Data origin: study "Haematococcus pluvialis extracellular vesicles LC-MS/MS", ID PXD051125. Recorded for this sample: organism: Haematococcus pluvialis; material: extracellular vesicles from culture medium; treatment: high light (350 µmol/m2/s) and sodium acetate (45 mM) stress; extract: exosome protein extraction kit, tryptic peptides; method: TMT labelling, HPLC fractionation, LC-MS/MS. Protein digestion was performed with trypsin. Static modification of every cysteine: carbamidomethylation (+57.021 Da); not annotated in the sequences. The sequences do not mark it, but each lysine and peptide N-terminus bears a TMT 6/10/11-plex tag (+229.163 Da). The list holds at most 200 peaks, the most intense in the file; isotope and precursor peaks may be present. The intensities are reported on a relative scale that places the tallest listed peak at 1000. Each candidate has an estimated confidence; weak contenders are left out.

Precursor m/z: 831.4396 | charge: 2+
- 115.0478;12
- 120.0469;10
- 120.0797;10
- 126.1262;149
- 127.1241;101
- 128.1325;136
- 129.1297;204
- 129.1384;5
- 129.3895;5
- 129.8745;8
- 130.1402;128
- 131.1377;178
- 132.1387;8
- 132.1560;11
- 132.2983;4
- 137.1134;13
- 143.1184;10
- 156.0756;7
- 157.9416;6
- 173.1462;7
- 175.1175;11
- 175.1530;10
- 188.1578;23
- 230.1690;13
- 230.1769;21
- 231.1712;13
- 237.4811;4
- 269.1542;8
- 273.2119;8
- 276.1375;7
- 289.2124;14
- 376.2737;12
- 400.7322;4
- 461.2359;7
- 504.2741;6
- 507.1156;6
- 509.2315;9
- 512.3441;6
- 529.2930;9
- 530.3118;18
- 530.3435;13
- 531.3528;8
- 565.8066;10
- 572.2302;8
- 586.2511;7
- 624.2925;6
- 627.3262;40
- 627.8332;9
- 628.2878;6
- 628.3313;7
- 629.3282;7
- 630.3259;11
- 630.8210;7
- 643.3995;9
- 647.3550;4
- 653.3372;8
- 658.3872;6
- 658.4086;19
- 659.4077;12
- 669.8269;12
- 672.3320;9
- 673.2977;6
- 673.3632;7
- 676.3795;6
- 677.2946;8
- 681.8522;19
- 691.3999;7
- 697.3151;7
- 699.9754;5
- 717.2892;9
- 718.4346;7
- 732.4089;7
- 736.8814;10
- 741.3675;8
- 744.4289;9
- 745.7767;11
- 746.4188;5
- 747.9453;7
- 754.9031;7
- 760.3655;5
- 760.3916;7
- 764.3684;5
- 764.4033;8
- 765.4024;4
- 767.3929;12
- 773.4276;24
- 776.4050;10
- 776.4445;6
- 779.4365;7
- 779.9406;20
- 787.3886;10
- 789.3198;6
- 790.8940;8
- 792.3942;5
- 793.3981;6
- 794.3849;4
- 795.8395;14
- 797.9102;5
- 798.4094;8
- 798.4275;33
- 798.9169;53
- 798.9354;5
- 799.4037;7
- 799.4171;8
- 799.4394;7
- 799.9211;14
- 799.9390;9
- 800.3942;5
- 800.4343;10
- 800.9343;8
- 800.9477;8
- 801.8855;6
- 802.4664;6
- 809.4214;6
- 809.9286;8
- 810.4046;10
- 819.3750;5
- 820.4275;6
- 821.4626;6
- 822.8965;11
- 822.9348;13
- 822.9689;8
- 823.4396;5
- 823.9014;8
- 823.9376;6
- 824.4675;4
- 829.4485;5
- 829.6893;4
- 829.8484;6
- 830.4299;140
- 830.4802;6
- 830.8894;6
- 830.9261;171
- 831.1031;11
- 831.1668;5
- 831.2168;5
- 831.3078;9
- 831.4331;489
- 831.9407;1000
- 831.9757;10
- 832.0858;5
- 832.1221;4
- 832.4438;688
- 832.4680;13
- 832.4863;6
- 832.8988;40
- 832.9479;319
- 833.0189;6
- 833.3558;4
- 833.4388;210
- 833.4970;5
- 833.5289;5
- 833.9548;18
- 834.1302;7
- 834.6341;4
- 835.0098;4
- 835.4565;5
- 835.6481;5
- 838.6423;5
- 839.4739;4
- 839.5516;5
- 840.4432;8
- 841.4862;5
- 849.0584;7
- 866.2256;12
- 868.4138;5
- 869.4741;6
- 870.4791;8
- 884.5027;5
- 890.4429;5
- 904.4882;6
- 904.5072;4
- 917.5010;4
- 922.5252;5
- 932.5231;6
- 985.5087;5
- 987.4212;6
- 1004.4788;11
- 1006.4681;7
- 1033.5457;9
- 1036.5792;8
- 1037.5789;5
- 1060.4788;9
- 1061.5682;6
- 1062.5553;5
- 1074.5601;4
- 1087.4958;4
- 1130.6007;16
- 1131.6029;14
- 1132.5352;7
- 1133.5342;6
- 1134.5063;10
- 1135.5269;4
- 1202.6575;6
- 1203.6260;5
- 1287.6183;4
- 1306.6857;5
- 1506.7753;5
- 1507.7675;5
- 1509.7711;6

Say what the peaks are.
y1+	376.2737
y3+	530.3435
y5+	658.4086
y6+	773.4276
y7+	870.4791
y8+	1033.5457
y9+	1130.6007
y9++	565.8066
b2+	461.2359
b5+	792.3942
b7+	1004.4788
b9+	1132.5352
y11-H2O++	672.3320
a1+	273.2119
a3+	504.2741
precursor-NH3++	822.9348
precursor++	831.4331
cleaved tag	230.1690
tag reporter	126.1262
tag reporter	127.1241
tag reporter	128.1325
tag reporter	129.1297
tag reporter	129.1384
tag reporter	130.1402
tag reporter	131.1377
y5+ 13C	659.4077
precursor-NH3++ 13C	823.4396
precursor-NH3++ 13C2	823.9376
y9+ 13C	1131.6029
b9+ 13C	1133.5342

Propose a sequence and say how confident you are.
ACAPYPDGAPGK (prob. 0.99)

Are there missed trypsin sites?
Count: 0.

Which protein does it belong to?
Heat shock protein 12B (HaLaN_11558, A0A699Z8A7, Haematococcus lacustris), residues 469 to 480 (not unique: other genes encoding it, 2).

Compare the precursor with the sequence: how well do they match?
Theory gives m/z 831.4397; the error is then -0.1 ppm.